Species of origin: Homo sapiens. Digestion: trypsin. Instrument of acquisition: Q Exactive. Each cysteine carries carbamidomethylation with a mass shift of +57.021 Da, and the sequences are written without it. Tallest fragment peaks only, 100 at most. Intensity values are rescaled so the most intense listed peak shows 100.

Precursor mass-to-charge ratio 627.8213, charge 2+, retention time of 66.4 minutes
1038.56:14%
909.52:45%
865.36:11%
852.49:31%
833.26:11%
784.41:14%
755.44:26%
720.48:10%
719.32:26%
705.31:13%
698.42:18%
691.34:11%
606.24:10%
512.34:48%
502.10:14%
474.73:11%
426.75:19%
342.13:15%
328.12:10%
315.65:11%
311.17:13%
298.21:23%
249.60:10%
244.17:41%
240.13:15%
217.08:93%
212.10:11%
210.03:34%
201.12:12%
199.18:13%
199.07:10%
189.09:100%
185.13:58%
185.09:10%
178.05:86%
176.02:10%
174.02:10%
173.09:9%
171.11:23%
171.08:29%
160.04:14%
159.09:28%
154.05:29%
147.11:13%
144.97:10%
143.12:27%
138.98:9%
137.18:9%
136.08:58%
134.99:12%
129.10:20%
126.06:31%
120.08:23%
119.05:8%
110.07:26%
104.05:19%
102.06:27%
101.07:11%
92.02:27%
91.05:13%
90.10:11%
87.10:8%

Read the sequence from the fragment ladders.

The precursor is at m/z 627.8213, its charge is 2+, and its neutral mass is 1253.628 Da.

y-ion ladder, read starting at the C-terminus, from H2O plus a proton (19.018):
y1 185.13: +166.11 = R(+10.01)
y2 298.21: +113.08 = L/I
y4 512.34: +214.13 = possibly L/I + T
y5 698.42: +186.08 = W
y6 755.44: +57.02 = G
y7 852.49: +97.05 = P
y8 909.52: +57.03 = G
y9 1038.56: +129.04 = E
From the end of the y ladder to the whole peptide (MH+): 216.08 = possibly D + T, or E + S

Putting the steps together: [gap 216.08]EGPGW[gap 214.13]LR[+10.0083]. This is not a full sequence. I and L are not distinguished.

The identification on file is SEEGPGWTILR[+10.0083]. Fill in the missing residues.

SE accounts for the 216.08 gap (calc. 216.075).
TI accounts for the 214.13 gap (calc. 214.132).
Calculated mass 1253.628 Da; observed 1253.628 Da.

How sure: near certain
Identified fragments: 185.13 (y(1)), 298.21 (y(2)), 512.34 (y(4)), 698.42 (y(5)), 755.44 (y(6)), 852.49 (y(7)), 426.75 (y(7)++), 909.52 (y(8)), 1038.56 (y(9)), 217.08 (b(2)), 199.07 (b(2)-H2O), 328.12 (b(3)-H2O), 189.09 (a(2)), 212.10 (internal-GPG), 102.06 (imm. E), 159.09 (imm. W)